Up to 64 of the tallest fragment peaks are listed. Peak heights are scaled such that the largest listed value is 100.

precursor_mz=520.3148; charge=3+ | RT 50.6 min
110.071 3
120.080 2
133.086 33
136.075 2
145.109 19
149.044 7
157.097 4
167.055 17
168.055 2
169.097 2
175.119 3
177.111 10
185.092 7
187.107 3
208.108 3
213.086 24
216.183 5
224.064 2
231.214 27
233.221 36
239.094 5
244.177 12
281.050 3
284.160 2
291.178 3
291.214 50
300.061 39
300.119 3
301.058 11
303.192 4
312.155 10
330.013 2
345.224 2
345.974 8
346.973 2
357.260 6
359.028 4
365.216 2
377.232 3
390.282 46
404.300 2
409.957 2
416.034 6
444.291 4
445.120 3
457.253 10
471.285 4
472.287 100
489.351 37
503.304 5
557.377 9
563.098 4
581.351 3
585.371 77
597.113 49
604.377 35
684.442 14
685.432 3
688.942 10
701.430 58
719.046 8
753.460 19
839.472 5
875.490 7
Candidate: [+144.1021]-VIDLVSSPDVVK[+144.1021]
P(correct): 99%
Modifications: an iTRAQ 4-plex tag on the N-terminus and an iTRAQ 4-plex tag on K12 | Molecular formula: C65[13C]6H123N15[15N]2O21 | Theoretical neutral mass: 1557.9221 Da | Explained intensity: 61% | Neutral mass: 1557.923 Da | Stretches of unproven order: none
Identified fragments:
  291.21 y(1)
  390.28 y(2)
  489.35 y(3)
  604.38 y(4)
  701.43 y(5)
  875.49 y(7)
  244.18 b(1)
  357.26 b(2)
  472.29 b(3)
  585.37 b(4)
  684.44 b(5)
  753.46 b(6)-H2O
  216.18 a(1)
  444.29 a(3)
  557.38 a(4)
  157.10 internal SP-CO
  169.10 internal VS-H2O
  185.09 internal SP
  187.11 internal VS
  213.09 internal PD
  300.12 internal SPD
  312.16 internal PDV
  145.11 whole tag

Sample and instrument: Organisms in this study: Triticum aestivum and Triticum turgidum subsp. durum. Conditions of this sample: material: wholemeal flour (grain); extract: total extractable protein (50% 1-propanol, Tris-HCl, DTT), tryptic peptides; itraq mix: control cultivar (114, 116) and ATI-silenced line (115, 117). Digest: trypsin. Spectra from Q Exactive HF.